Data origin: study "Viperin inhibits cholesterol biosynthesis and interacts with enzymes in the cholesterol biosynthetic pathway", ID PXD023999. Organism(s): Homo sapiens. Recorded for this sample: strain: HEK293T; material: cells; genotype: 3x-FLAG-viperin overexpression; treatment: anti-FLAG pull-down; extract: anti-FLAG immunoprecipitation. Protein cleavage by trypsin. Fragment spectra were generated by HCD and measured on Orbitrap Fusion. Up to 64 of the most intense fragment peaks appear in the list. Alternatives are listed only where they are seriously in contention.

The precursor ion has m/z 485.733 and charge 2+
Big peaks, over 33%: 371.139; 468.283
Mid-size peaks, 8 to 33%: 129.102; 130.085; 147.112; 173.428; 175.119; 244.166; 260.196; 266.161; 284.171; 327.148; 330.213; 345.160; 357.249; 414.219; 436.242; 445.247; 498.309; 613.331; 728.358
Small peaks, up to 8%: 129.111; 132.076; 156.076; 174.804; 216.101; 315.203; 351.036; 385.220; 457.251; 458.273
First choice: NQDDLTHK [99%]
Modifications: none; Chemical formula: C39H63N13O16; Monoisotopic mass: 969.4516 Da; Explained intensity: 23%; Bonds covered: 6 of 7; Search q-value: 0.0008; Protein: DNA-directed RNA polymerase II subunit RPB1 (POLR2A, P24928); Protein positions: 272-279; Taxon: Homo sapiens; Residues the ladder does not order: N1-Q2
Fragment assignments: 129.102 -> y1-H2O, 147.112 -> y1, 728.358 -> y6, 613.331 -> y5, 266.161 -> y2-H2O, 130.085 -> y1-NH3, 498.309 -> y4, 284.171 -> y2, 385.220 -> y3